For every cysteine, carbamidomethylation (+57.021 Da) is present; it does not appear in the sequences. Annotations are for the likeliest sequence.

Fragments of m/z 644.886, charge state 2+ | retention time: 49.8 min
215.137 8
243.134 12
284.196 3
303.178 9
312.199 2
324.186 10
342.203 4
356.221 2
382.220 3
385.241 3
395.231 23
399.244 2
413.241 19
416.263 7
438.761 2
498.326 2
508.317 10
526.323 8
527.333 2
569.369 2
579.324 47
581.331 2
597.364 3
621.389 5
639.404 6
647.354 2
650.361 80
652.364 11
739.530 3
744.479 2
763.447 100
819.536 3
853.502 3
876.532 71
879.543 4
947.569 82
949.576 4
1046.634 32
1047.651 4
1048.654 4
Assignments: 303.18 is y2; 416.26 is y3; 579.32 is y4; 650.36 is y5; 763.45 is y6; 876.53 is y7; 947.57 is y8; 1046.63 is y9; 243.13 is b2; 342.20 is b3; 413.24 is b4; 526.32 is b5; 639.40 is b6; 395.23 is b4-H2O; 508.32 is b5-H2O; 621.39 is b6-H2O; 215.14 is a2; 498.33 is a5; 284.20 is int IVA
Call: EIVALIAYIQR
Confidence: 0.99
Modifications: none
Formula: C60H101N15O16
Explained intensity: 88%
Order not fixed by the main ion series: E1-I2, Q10-R11

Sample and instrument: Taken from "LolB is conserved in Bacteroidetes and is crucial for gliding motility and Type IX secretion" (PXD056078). Sample source (organism): Flavobacterium johnsoniae. Digestion enzyme: trypsin. Instrument: timsTOF Pro.